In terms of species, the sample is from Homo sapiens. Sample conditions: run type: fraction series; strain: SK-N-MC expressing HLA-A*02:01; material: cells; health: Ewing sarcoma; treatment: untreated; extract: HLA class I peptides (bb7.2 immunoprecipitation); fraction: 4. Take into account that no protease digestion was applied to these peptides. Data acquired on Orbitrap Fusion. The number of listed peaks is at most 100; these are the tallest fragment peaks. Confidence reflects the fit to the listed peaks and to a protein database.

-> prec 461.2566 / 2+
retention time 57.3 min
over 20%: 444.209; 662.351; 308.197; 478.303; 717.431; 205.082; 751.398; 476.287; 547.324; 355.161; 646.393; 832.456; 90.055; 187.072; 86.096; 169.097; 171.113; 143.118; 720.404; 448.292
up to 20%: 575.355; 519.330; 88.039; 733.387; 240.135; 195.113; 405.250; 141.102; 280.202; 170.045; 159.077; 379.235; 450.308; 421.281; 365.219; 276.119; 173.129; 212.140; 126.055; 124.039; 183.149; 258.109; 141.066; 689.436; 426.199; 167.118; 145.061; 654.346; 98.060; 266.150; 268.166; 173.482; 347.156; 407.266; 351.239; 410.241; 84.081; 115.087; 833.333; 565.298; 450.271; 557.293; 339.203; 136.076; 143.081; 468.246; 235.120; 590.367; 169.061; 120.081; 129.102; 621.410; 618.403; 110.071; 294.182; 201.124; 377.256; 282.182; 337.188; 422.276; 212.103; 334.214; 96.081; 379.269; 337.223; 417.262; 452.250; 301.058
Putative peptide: VAPPLPAADA
Confidence: confident
Could also be: n/a
Modifications: none | Chemical formula: C42H68N10O13 | Calculated mass: 920.4967 Da | Explained intensity: 78% | Bonds covered: 8 of 9 | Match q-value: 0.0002 | From protein: BOS complex subunit NCLN (NCLN, Q969V3) | Position in protein: 33-42 | Residues whose order the peaks leave open: V1-A2
Explained peaks: {"immonium L/I": 86.096, "immonium D": 88.039, "y1": 90.055, "int(AA-CO)": 115.087, "int(AP-CO)": 141.102, "int(AA)": 143.081, "a2": 143.118, "int(PP-CO)": 167.118, "int(AP)": 169.097, "b2": 171.113, "y2-H2O": 187.072, "int(PP)": 195.113, "y2": 205.082, "int(PAA)": 240.135, "y3-H2O": 258.109, "int(APP)": 266.150, "b3": 268.166, "y3": 276.119, "int(LPA)": 282.182, "int(PPL)": 308.197, "a4": 337.223, "y4": 347.156, "int(PAAD)": 355.161, "b4": 365.219, "int(APPL)": 379.235, "int(PPLP)": 405.250, "y5-H2O": 426.199, "y5": 444.209, "int(PLPAA)": 450.271, "a5": 450.308, "precursor-H2O^2": 452.250, "int(PPLPA)": 476.287, "b5": 478.303, "int(PPLPAA)": 547.324, "y6": 557.293, "int(PLPAAD)": 565.298, "b6": 575.355, "b7": 646.393, "y7": 654.346, "a8": 689.436, "b8": 717.431, "y8-H2O": 733.387, "y8": 751.398, "b9": 832.456}